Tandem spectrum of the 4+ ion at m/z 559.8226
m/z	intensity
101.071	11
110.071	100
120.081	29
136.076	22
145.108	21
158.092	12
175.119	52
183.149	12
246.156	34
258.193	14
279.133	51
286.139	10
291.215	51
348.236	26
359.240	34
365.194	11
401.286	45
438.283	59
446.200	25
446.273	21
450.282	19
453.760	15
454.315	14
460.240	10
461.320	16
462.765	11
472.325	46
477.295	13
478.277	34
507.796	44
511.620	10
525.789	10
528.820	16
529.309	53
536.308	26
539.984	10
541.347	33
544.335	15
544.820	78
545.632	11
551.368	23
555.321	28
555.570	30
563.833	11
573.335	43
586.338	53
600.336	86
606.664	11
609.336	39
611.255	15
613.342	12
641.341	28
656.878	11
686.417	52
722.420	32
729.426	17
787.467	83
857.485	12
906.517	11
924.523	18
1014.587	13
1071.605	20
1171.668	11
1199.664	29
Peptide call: (+144.10)-LFRPVAADGQLHTLGDLLR - 99%
PTMs: an iTRAQ 4-plex tag on the N-terminus; Chemical formula: C98[13C]3H166N29[15N]O27; Theoretical neutral mass: 2235.2610 Da; Error: +0.1 ppm; Bonds covered: 11 of 18; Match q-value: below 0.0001; Protein match: Autophagy protein 5 (Atg5, Q99J83); Protein positions: 202-220; Taxon: Mus musculus
Fragment ions: {"y(1) +R": 175.119, "y(3) +LL": 401.286, "y(5) +GD": 573.335, "y(6) +L": 686.417, "y(7) +T": 787.467, "y(8) +H": 924.523, "y(8)(2+)": 462.765, "b(1) +(+144.10)-L": 258.193, "b(7)(2+)": 450.282, "b(8) +D": 1014.587, "b(8)(2+)": 507.796, "b(9) +G": 1071.605, "b(9)(2+)": 536.308, "b(10) +Q": 1199.664, "b(10)(2+)": 600.336, "b(11)(2+) +L": 656.878, "b(14)(3+) +HTL": 555.321, "y(1)-NH3": 158.092, "y(8)-H2O": 906.517, "y(8)-H2O(2+)": 453.760, "b(3)-NH3": 544.335, "a(10)": 1171.668, "p-NH3(4+)": 555.570, "internal-LGD": 286.139, "immonium Q": 101.071, "immonium H": 110.071, "immonium F": 120.081, "whole tag": 145.108}

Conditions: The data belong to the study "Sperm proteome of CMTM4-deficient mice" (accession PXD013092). In terms of species, the sample is from Mus musculus. Sample conditions: material: sperm; itraq mix: Cmtm4 knockout and wild type. Proteolysis was carried out with trypsin. Instrument of acquisition: Q Exactive.